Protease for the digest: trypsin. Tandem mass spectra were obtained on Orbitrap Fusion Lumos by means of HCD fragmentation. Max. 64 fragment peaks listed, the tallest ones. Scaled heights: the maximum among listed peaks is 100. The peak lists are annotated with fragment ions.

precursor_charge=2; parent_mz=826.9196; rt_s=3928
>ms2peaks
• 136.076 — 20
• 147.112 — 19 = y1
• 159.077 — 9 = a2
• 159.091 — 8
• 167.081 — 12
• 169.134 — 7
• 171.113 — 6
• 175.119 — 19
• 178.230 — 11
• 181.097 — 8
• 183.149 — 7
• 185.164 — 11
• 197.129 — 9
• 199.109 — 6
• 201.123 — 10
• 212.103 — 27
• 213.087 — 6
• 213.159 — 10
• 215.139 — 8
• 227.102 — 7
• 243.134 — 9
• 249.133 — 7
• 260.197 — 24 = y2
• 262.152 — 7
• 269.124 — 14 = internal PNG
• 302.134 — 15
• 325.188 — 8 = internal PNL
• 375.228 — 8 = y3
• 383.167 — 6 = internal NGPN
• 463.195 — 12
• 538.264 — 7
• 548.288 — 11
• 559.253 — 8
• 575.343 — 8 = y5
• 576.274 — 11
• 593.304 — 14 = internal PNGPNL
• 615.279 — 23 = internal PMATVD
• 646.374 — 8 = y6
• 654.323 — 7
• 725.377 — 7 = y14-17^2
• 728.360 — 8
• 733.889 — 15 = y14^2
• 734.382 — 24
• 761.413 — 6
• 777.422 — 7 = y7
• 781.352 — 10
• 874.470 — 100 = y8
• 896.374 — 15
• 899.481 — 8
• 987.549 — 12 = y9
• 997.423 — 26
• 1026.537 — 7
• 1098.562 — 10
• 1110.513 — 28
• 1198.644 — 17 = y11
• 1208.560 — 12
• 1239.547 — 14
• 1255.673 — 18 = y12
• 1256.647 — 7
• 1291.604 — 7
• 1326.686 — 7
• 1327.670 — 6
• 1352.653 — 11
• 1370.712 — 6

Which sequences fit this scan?
DAPNGPNLPMATVDIK (confidence 99%)

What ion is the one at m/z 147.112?
The annotation at m/z 147.112 is y1, which stands for the last residue (K), charge 1+.